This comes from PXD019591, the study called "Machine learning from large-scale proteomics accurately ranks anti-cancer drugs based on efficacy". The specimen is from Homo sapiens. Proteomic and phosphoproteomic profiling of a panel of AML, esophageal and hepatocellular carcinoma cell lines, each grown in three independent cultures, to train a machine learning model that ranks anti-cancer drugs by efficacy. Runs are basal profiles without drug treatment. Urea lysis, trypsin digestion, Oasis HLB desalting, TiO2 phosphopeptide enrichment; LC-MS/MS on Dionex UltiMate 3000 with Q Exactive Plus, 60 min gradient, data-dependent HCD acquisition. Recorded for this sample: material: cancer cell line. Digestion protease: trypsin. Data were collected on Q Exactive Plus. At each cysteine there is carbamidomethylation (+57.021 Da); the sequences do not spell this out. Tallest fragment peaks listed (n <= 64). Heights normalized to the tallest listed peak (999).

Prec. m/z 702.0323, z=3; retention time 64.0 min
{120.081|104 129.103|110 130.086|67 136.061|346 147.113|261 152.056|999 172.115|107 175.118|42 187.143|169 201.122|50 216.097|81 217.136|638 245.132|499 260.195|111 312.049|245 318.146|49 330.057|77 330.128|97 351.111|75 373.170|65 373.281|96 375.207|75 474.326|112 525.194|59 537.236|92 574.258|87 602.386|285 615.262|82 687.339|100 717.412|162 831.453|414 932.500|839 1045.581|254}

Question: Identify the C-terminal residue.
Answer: K, that is, lysine.

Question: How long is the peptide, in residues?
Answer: Peptide length = 20 residues.

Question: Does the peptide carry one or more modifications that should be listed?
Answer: No, none.

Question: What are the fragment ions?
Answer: 129.103 -> y1-18 | 130.086 -> y1-17 | 147.113 -> y1 | 187.143 -> y3^2+ | 201.122 -> int VT | 216.097 -> int TN | 217.136 -> a2 | 245.132 -> b2 | 260.195 -> y2 | 330.128 -> int VDD | 373.170 -> int GDVT | 373.281 -> y3 | 474.326 -> y4 | 574.258 -> b5 | 602.386 -> y6 | 687.339 -> b6 | 717.412 -> y7 | 831.453 -> y8 | 932.500 -> y9 | 1045.581 -> y10

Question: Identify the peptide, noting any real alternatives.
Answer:
- MLVDDIGDVTITNDGATILK 99%

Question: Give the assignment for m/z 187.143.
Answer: m/z 187.143 is y3^2+: the last 3 residues (ILK), charge 2+.

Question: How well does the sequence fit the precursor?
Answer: The expected m/z is 702.0329, making the error -0.9 ppm.